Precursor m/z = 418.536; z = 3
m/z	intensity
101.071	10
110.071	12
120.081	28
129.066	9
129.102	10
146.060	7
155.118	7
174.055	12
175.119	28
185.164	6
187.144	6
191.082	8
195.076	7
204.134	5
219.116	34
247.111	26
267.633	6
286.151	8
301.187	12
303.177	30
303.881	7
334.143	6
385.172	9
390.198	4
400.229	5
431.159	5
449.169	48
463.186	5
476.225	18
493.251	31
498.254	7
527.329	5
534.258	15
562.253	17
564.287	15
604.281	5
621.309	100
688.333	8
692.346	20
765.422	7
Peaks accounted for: {"y1": 175.119, "y2": 303.177, "y3": 493.251, "y4": 564.287, "y5": 621.309, "y6": 692.346, "b2": 247.111, "b3": 334.143, "b4": 449.169, "b5": 562.253, "y2-NH3": 286.151, "y3-NH3": 476.225, "y5-NH3": 604.281, "b4-CH4SO": 385.172, "b4-H2O": 431.159, "b5-CH4SO": 498.254, "a2": 219.116, "a5": 534.258, "AG internal": 129.066, "imm Q": 101.071}
Proposed sequence: M(+15.99)VSDIAGAW(+3.99)QR (prob. 90%)
Modifications: oxidation on M1 and oxidation to kynurenine on W9
Formula: C52H84N16O18S
Calculated monoisotopic mass: 1252.5870 Da
Explained intensity: 72%
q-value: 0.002
Source protein: Alpha-actinin-2 (ACTN2, P35609)
Residues: 367-377
Organism: Homo sapiens
Precursor neutral mass: 1252.586 Da
Order not fixed by the main ion series: M1-V2

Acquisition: Source organism: Homo sapiens. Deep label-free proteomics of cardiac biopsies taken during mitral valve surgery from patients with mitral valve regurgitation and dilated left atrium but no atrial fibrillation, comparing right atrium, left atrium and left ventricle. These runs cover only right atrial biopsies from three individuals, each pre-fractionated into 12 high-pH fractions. Sample conditions: material: right atrium biopsy; clinical group: mitral valve regurgitation; fraction: 1. Digested with trypsin. Fragmentation: HCD; instrument: Q Exactive.